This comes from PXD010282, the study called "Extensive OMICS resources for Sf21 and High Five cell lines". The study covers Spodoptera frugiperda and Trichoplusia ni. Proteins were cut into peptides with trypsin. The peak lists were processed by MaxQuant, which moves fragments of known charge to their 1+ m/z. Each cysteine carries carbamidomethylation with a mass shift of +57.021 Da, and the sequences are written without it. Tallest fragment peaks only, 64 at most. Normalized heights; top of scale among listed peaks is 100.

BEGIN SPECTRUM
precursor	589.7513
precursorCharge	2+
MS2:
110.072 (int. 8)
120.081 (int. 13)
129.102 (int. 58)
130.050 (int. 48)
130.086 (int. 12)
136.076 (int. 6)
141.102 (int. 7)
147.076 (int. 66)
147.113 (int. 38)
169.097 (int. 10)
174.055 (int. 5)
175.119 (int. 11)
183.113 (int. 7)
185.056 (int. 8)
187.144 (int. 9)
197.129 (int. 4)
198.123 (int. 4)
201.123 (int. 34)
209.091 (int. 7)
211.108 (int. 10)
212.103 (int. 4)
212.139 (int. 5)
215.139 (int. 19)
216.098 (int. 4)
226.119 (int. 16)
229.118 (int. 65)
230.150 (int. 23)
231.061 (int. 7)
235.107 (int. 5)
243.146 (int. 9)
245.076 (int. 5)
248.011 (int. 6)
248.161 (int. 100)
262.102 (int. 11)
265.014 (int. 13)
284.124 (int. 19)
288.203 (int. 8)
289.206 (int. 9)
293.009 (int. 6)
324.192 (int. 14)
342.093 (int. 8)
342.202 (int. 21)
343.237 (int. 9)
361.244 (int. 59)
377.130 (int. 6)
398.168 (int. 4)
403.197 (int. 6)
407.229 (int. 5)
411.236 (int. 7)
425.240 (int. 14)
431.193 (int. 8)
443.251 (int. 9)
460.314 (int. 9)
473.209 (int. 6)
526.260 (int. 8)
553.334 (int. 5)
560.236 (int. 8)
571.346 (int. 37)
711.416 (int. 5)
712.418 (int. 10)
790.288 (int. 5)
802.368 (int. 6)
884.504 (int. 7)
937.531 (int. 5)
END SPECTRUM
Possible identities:
1. KNPADFEN[Deamidated]DQ 99%
Bond coverage: 6 of 9 | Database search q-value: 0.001 | Precursor neutral mass: 1177.488 Da
Annotation: 147.08 is y1+, 262.10 is y2+, 377.13 is y3+, 243.15 is b2+, 411.24 is b4+, 526.26 is b5+, 802.37 is b7+, 130.05 is y1-NH3+, 245.08 is y2-NH3+, 226.12 is b2-NH3+, 120.08 is immonium F